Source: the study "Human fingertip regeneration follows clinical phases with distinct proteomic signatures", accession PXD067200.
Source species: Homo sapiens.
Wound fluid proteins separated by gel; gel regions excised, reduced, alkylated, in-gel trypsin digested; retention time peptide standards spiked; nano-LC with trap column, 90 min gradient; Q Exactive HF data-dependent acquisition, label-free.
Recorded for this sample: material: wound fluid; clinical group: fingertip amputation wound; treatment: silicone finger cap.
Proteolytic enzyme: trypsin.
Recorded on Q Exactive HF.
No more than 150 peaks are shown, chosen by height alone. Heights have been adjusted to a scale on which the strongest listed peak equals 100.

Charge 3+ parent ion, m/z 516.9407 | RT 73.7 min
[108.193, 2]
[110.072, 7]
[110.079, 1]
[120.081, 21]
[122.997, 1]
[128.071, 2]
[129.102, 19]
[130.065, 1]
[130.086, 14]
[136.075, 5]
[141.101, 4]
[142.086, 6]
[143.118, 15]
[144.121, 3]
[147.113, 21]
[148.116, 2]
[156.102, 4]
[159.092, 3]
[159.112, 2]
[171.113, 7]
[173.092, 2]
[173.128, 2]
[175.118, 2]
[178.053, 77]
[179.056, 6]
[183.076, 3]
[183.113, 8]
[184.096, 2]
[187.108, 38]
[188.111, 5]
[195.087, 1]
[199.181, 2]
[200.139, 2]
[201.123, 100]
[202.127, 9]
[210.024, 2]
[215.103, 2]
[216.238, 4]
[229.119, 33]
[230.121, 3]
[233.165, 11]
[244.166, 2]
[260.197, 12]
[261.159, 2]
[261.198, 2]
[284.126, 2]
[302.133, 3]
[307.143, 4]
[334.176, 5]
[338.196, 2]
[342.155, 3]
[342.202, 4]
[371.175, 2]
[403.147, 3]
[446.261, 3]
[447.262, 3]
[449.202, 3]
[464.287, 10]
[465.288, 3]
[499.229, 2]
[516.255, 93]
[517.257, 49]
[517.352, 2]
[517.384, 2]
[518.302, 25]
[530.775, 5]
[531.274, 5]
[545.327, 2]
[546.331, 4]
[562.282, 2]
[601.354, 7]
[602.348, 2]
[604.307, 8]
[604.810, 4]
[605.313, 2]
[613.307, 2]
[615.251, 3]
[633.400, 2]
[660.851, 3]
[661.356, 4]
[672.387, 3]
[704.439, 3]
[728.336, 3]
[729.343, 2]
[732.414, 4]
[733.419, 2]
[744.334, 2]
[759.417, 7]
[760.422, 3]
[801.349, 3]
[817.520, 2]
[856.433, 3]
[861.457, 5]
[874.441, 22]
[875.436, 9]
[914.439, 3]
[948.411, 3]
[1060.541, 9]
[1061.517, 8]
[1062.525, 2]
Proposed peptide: DLLFK(+58.01)DSAHGFLK
Match confidence: 75%
Precursor neutral mass: 1547.800 Da
What each peak is:
* 110.07 = imm H
* 120.08 = imm F
* 129.10 = y1-H2O
* 130.09 = y1-NH3
* 147.11 = y1
* 148.12 = y1 M+1
* 195.09 = int. HG
* 201.12 = a2
* 202.13 = a2 M+1
* 229.12 = b2
* 230.12 = b2 M+1
* 233.17 = int. LF-CO
* 260.20 = y2
* 261.16 = int. LF
* 261.20 = y2 M+1
* 302.13 = int. K(+58.01)D
* 334.18 = int. FK(+58.01)
* 342.16 = int. HGF
* 342.20 = b3
* 447.26 = int. LFK(+58.01)
* 449.20 = int. FK(+58.01)D
* 464.29 = y4
* 465.29 = y4 M+1
* 530.78 = y9²⁺
* 531.27 = y9²⁺ M+1
* 604.31 = y10²⁺
* 604.81 = y10²⁺ M+1
* 605.31 = y10²⁺ M+2
* 660.85 = y11²⁺
* 661.36 = y11²⁺ M+1
* 672.39 = y6
* 759.42 = y7
* 760.42 = y7 M+1
* 856.43 = y8-H2O
* 874.44 = y8
* 1060.54 = y9